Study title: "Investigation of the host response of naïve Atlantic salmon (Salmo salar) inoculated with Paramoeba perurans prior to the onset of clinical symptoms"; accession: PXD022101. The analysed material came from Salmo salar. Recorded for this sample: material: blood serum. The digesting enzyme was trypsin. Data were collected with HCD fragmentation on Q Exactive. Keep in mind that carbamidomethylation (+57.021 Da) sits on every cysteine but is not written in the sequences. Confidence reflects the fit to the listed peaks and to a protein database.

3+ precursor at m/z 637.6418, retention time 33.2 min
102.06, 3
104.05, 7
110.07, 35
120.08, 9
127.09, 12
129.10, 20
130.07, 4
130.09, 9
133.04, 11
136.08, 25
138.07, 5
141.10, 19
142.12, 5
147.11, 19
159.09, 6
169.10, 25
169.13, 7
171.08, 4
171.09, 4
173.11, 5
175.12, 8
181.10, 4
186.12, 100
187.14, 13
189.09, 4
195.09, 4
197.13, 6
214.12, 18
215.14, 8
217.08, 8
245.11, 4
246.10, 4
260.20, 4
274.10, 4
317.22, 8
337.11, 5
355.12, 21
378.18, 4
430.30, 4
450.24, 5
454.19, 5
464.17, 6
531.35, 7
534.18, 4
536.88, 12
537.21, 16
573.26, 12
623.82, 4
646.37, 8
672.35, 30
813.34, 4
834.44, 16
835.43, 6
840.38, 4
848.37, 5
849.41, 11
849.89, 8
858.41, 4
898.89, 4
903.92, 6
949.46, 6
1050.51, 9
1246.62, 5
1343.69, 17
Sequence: NVCGHPPVTDGMDTLGLK
Reliability: 99%
Calculated monoisotopic mass: 1909.9026 Da; Matched intensity: 63%; Bond coverage: 12 of 17; Taxon: Salmo salar; Precursor neutral mass: 1909.904 Da
Marked peaks:
- y1 +K, 147.11
- y2 +L, 260.20
- y3 +G, 317.22
- y4 +L, 430.30
- y5 +T, 531.35
- y6 +D, 646.37
- y8 +GM, 834.44
- y9 +D, 949.46
- y10 +T, 1050.51
- y12 +PV, 1246.62
- y12++, 623.82
- y13 +P, 1343.69
- y13++, 672.35
- y16++ +CGH, 849.41
- b2 +NV, 214.12
- y1-H2O, 129.10
- y1-NH3, 130.09
- a2, 186.12
- int(PV-CO), 169.13
- int(TL-CO), 187.14
- int(TD-CO), 189.09
- int(GH), 195.09
- int(PV), 197.13
- int(TL), 215.14
- int(TD), 217.08
- int(TDG), 274.10
- int(CGH), 355.12
- int(VCGH), 454.19
- M immonium, 104.05
- H immonium, 110.07
- C(cam) immonium, 133.04